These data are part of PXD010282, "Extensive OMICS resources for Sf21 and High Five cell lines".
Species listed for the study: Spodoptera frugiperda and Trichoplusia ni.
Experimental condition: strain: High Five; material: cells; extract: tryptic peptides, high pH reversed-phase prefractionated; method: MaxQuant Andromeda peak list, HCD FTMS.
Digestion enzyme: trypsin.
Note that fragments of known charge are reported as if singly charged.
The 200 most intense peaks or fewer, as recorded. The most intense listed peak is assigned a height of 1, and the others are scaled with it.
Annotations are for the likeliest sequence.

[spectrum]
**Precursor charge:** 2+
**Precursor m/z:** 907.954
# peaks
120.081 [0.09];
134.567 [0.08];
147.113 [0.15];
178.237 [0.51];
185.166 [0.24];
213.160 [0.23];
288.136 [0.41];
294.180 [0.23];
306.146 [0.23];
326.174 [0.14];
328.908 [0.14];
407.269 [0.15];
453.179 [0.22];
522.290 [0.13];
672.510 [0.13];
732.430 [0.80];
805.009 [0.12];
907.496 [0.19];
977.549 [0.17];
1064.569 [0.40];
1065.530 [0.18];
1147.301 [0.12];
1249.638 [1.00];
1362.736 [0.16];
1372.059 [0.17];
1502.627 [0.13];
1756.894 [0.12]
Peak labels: y(12) = 1249.638; y(6) = 732.430; b(3)-H2O = 288.136; y(10) = 1064.569; y(2) = 294.180; b(3) = 306.146; b(4) = 453.179; y(9) = 977.549; y(13) = 1362.736; y(3) = 407.269; y(1) = 147.113; PLD internal = 326.174; y(4) = 522.290; immonium F = 120.081
Top hit: FSAM(ox)LGQSGSTPLDLFK
Conf.: near certain
Modifications: oxidation on M4; Chemical formula: C81H127N19O26S; Calculated monoisotopic mass: 1813.8920 Da; Backbone bonds with an ion: 10 of 16; Protein: Pre-mRNA-processing factor 40 homolog A isoform X1 (LOC113497376, A0A7E5VX70); Neutral mass: 1813.893 Da; Residues the ladder does not order: F1-A3, G6-Q7, G9-T11, P12-L13